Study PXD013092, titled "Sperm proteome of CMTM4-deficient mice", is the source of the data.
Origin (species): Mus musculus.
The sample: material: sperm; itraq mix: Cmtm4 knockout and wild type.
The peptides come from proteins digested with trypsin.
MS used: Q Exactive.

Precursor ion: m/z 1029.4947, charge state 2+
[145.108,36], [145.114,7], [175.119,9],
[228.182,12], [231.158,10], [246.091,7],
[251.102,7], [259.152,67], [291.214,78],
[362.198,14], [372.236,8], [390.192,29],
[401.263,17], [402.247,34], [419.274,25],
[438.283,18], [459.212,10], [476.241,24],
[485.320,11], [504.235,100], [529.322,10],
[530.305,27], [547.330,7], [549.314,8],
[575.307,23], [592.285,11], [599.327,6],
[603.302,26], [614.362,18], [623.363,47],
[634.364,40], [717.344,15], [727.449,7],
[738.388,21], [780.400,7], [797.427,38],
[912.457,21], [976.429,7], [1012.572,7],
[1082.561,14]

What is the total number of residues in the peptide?
16 residues.

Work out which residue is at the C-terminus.
Lysine, K.

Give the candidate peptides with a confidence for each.
(+144.10)-NMNVNSGDGIDYSQQK(+144.10)
Confidence: 0.99
Not ruled out: none in contention

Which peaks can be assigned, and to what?
291.214: y(1) | 419.274: y(2) | 547.330: y(3) | 634.364: y(4) | 797.427: y(5) | 912.457: y(6) | 1082.561: y(8) | 259.152: b(1) | 390.192: b(2) | 504.235: b(3) | 603.302: b(4) | 717.344: b(5) | 976.429: b(8) | 401.263: y(2)-18 | 402.247: y(2)-17 | 529.322: y(3)-18 | 530.305: y(3)-17 | 780.400: y(5)-17 | 231.158: a(1) | 362.198: a(2) | 476.241: a(3) | 575.307: a(4) | 246.091: internal MN | 251.102: internal YS | 145.108: tag ion

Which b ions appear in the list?
b1, b2, b3, b4, b5 and b8.

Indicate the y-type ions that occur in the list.
y1, y2, y3, y4, y5, y6 and y8.

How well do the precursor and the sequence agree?
Theoretical m/z 1029.4937; mass error +1.0 ppm.